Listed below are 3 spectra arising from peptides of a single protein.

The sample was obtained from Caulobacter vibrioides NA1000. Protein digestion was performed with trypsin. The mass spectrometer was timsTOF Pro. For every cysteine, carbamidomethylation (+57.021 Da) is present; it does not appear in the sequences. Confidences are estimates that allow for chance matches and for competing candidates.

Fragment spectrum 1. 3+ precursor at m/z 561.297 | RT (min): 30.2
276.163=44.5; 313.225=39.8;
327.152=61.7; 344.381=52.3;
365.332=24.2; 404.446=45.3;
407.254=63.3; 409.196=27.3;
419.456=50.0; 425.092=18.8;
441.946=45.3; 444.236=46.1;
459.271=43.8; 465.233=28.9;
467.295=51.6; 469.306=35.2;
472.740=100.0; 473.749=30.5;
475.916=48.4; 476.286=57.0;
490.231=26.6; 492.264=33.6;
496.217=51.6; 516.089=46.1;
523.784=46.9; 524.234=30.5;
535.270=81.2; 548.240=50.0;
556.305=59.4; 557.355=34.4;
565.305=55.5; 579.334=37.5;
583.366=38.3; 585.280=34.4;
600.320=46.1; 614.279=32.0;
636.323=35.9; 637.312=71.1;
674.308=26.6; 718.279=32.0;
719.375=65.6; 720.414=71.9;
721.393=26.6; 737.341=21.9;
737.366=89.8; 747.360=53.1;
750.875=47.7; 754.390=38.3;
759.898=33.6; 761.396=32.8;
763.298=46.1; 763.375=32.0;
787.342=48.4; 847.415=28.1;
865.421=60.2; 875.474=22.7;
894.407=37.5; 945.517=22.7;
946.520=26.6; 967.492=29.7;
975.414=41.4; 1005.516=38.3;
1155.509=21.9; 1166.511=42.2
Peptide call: LAKPFYPGATTAMGTR
Confidence: 99%
Fragment annotation: 472.74 -> y10-H2O^2+; 737.37 -> y7; 535.27 -> y5; 720.41 -> b6; 865.42 -> y9; 565.31 -> b11-H2O^2+; 523.78 -> b10^2+; 276.16 -> y2; 313.23 -> b3; 754.39 -> b15^2+; 636.32 -> y6; 557.36 -> b5; 847.42 -> y9-H2O; 946.52 -> b9 isotope; 945.52 -> b9

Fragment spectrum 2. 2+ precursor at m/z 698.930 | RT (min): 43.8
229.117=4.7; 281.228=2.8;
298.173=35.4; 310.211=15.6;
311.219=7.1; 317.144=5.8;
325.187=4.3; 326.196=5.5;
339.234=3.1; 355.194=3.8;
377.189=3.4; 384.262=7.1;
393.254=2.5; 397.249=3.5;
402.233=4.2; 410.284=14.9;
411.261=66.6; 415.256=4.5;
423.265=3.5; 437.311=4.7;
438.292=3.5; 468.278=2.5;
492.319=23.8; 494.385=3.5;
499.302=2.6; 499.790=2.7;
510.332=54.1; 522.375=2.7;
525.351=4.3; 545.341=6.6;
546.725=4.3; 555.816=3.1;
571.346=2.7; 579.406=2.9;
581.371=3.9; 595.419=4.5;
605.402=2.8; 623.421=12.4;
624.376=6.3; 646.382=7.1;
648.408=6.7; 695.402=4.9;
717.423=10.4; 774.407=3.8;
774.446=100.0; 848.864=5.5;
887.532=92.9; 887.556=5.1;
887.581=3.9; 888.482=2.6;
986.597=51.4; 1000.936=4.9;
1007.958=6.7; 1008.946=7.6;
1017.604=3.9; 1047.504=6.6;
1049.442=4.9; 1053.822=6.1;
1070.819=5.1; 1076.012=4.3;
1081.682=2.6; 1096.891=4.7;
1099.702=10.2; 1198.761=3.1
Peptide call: TPVLVLGATSLIGR
Confidence: 99%
Fragment annotation: 774.45 -> y8; 887.53 -> y9; 411.26 -> b4; 510.33 -> b5; 986.60 -> y10; 298.17 -> b3; 492.32 -> b5-H2O; 310.21 -> internal PVL; 623.42 -> b6; 717.42 -> y7; 1099.70 -> y11; 646.38 -> y6; 648.41 -> y13^2+; 545.34 -> y5; 317.14 -> internal GATS; 415.26 -> internal TSLI; 595.42 -> a6; 1198.76 -> y12; 605.40 -> b6-H2O; 1081.68 -> y11-H2O; 393.25 -> b4-H2O

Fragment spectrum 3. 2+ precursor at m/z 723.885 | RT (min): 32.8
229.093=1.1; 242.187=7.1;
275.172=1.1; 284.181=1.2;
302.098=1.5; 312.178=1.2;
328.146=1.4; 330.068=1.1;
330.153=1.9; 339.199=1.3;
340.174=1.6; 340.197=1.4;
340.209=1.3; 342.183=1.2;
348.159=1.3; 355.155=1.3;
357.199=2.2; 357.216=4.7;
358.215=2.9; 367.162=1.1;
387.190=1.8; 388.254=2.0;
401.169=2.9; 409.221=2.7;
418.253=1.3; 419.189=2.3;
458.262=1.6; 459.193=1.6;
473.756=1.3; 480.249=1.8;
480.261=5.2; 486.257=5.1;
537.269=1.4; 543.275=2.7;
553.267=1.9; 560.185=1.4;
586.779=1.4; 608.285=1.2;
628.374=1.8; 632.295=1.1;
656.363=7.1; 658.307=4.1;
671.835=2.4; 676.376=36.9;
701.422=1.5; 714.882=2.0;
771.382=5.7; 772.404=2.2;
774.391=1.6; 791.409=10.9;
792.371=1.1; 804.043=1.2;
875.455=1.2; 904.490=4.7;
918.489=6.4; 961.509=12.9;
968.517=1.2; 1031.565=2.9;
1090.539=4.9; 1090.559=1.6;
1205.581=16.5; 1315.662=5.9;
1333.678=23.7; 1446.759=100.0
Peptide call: LKDEGLDPVAFSR
Confidence: 99%
Fragment annotation: 1446.76 -> precursor; 676.38 -> y6; 1333.68 -> y12; 1205.58 -> y11; 961.51 -> y9; 791.41 -> y7; 656.36 -> b6; 242.19 -> b2; 1315.66 -> y12-H2O; 771.38 -> b7; 480.26 -> y4; 486.26 -> b4; 904.49 -> y8; 357.22 -> b3; 409.22 -> y3; 543.28 -> b5; 714.88 -> precursor-H2O^2+; 774.39 -> y7-NH3; 458.26 -> a4; 1090.56 -> y10; 302.10 -> internal DEG; 537.27 -> y10-NH3^2+; 339.20 -> b3-H2O

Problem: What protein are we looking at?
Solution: NADH-ubiquinone oxidoreductase (CCNA_03538, A0A0H3CF78).

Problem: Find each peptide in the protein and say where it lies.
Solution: TPVLVLGATSLIGR (9-22), LKDEGLDPVAFSR (28-40), LAKPFYPGATTAMGTR (244-259).

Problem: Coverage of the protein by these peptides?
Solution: Coverage = 43/289 residues = 15%.